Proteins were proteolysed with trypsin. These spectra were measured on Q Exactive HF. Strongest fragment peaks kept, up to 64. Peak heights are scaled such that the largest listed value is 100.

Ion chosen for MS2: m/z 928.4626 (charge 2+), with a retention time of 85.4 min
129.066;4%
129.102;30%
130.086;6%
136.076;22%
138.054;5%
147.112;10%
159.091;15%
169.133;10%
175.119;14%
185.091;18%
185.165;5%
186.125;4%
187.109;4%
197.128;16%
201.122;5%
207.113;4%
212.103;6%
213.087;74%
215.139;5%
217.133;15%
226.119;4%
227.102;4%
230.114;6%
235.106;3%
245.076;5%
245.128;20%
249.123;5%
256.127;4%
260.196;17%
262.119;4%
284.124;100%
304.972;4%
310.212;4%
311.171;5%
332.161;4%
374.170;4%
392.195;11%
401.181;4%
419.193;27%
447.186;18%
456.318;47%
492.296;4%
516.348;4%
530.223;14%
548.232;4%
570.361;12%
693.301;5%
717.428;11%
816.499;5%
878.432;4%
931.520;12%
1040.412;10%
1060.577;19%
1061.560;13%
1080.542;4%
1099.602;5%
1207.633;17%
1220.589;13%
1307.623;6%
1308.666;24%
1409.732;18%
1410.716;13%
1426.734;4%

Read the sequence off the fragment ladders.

A neutral mass of 1854.911 Da follows from the precursor at m/z 928.4626 with charge 2+.

y ladder, read from the C-terminal end, beginning with water plus a proton (19.018):
y1 147.112: +128.094 = K
y2 260.196: +113.084 = L/I
y4 456.318: +196.122 = possibly P + V (order not shown)
y5 570.361: +114.043 = N
y6 717.428: +147.067 = F
y7 816.499: +99.071 = V
y8 931.520: +115.021 = D
y9 1060.577: +129.057 = E
y10 1207.633: +147.056 = F
y11 1308.666: +101.033 = T
y12 1409.732: +101.066 = T
Intact peptide (MH+) less the final y ion: 446.19 = a gap of unknown composition

b fragments, read from the N-terminus, starting with one proton (1.007):
b2 213.087: +212.080 = possibly D + P (order not shown)
b3 284.124: +71.037 = A
b4 447.186: +163.062 = Y
b5 548.232: +101.046 = T
b? 1040.412: +492.180 = a gap of unknown composition

From these steps alone: [212.080 Da]AYTTFEDVFN[196.122 Da]LK. Mass does not tell L from I, so L stands for either.

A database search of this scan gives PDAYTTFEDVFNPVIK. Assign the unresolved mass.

The gap of 212.080 is PD, calculated 212.080.
The gap of 196.122 is PV, calculated 196.121.
Whole peptide: calculated 1854.904 Da, measured 1854.911.

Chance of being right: 99%
Fragment ions: 147.112 [y1], 260.196 [y2], 456.318 [y4], 570.361 [y5], 717.428 [y6], 816.499 [y7], 931.520 [y8], 1060.577 [y9], 1207.633 [y10], 1308.666 [y11], 1409.732 [y12], 213.087 [b2], 284.124 [b3], 447.186 [b4], 548.232 [b5], 1040.412 [b9], 129.102 [y1-H2O], 130.086 [y1-NH3], 530.223 [b5-H2O], 185.091 [a2], 256.127 [a3], 419.193 [a4], 169.133 [internal-PV-CO], 197.128 [internal-PV], 207.113 [internal-AY-CO], 212.103 [internal-NP], 235.106 [internal-AY], 245.076 [internal-ED], 249.123 [internal-TF], 262.119 [internal-FN], 310.212 [internal-PVI], 311.171 [internal-NPV], 136.076 [imm Y]